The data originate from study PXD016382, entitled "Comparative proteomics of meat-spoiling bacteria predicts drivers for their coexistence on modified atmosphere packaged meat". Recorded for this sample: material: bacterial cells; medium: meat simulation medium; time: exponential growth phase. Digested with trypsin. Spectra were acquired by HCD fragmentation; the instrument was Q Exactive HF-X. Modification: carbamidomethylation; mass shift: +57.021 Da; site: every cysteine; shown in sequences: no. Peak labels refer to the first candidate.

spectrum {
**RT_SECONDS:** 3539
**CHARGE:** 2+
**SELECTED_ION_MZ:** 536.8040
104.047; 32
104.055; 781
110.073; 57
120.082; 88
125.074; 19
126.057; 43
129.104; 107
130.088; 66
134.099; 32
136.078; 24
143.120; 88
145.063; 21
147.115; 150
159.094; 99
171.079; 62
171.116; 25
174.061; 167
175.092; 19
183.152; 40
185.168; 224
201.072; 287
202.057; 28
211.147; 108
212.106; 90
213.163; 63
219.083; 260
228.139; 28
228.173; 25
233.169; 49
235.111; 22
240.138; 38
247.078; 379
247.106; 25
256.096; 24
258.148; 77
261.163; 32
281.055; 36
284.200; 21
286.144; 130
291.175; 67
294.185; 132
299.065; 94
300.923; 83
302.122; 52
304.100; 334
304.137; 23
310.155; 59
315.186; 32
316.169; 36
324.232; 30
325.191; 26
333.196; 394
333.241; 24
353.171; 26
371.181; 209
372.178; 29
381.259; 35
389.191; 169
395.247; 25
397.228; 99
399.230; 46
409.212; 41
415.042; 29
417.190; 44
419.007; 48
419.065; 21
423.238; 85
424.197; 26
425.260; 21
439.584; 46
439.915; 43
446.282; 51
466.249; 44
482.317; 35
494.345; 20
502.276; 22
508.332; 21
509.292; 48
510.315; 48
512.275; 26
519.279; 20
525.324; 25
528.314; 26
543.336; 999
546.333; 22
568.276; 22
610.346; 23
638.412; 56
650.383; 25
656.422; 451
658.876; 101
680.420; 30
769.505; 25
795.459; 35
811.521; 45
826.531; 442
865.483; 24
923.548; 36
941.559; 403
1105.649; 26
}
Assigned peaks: immonium M at 104.055; y1-H2O at 129.104; y1-NH3 at 130.088; internal-GI-CO at 143.120; y1 at 147.115; immonium W at 159.094; internal-GI at 171.116; internal-LP-CO at 183.152; internal-LP at 211.147; a2 at 219.083; b2 at 247.078; internal-GIL at 284.200; internal-DGI at 286.144; b3 at 304.100; y2-H2O at 315.186; y2-NH3 at 316.169; internal-ILP at 324.232; y2 at 333.196; a4 at 389.191; internal-PLW at 397.228; internal-DGIL at 399.230; b4 at 417.190; y3 at 446.282; internal-LPLW at 510.315; y4-H2O at 525.324; y4 at 543.336; y5 at 656.422; y6 at 769.505; y7 at 826.531; y8-H2O at 923.548; y8 at 941.559
Potential peptides:
  MDGILPLWK	very high
Modifications: none
Formula: C51H81N11O12S
Theoretical neutral mass: 1071.5787 Da
Precursor mass error: +13.7 ppm
Share of listed intensity explained: 63%
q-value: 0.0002
Protein match: tRNA pseudouridine synthase B (truB, A0AAW8RA19)
Location: 1-9
Protein's organism: Carnobacterium divergens
Precursor neutral mass: 1071.593 Da